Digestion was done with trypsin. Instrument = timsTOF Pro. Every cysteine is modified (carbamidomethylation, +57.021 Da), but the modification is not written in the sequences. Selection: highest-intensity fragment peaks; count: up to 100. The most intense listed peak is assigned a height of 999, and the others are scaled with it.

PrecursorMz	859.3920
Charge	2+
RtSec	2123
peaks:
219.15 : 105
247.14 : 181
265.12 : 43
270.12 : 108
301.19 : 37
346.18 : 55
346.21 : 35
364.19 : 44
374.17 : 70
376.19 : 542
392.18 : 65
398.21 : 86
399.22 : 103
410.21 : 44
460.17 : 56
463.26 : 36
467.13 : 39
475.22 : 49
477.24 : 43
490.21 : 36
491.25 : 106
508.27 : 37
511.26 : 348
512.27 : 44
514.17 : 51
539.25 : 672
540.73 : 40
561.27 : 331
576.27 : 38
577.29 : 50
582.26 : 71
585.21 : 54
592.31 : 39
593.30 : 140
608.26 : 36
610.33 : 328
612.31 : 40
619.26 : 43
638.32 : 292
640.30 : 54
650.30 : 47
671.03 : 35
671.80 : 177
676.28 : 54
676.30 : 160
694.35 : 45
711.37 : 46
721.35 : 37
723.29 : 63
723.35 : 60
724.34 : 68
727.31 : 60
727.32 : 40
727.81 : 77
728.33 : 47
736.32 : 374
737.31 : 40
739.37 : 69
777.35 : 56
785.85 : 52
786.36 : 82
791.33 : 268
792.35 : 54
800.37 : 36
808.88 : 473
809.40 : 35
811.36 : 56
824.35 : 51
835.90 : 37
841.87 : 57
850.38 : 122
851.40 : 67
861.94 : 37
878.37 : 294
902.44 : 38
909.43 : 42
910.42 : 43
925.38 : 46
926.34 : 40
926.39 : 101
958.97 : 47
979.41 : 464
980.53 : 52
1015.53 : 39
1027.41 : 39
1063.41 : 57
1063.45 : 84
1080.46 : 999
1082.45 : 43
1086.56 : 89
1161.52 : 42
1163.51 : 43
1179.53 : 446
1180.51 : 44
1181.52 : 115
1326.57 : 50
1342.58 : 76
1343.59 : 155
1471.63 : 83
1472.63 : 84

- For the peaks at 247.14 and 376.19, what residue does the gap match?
  The two peaks differ by 129.05; this matches glutamate (E), residue mass 129.04.

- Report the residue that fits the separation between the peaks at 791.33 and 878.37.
  The residue mass of serine (S) is 87.03, which matches the gap of 87.04.

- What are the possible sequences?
  FVEYVTTSDDYKNH (secure)

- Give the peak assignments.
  [(219.15, "a2"), (247.14, "b2"), (270.12, "y2"), (364.19, "YVT internal"), (374.17, "VEY-H2O internal"), (376.19, "b3"), (392.18, "VEY internal"), (398.21, "y3"), (490.21, "y8(2+)"), (491.25, "VEYV internal"), (511.26, "a4"), (539.25, "b4"), (540.73, "y9(2+)"), (561.27, "y4"), (610.33, "a5"), (638.32, "b5"), (671.80, "y11(2+)"), (676.30, "y5"), (711.37, "a6"), (721.35, "b6-H2O"), (727.31, "y12-H2O(2+)"), (727.81, "y12-NH3(2+)"), (736.32, "y12(2+)"), (739.37, "b6"), (777.35, "y13-NH3(2+)"), (785.85, "y13(2+)"), (791.33, "y6"), (850.38, "precursor-H2O(2+)"), (878.37, "y7"), (909.43, "b8-H2O"), (979.41, "y8"), (1063.45, "y9-NH3"), (1080.46, "y9"), (1161.52, "y10-H2O"), (1179.53, "y10"), (1342.58, "y11"), (1471.63, "y12"), (1472.63, "y12 iso1")]

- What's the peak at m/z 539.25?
  m/z 539.25 represents b4, namely the first 4 residues (FVEY), charge 1+.

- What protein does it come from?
  EF-hand domain-containing protein (XAT740_LOCUS10709, A0A814DB34, Adineta ricciae), residues 214 to 227; it is shared, with other genes numbering 1.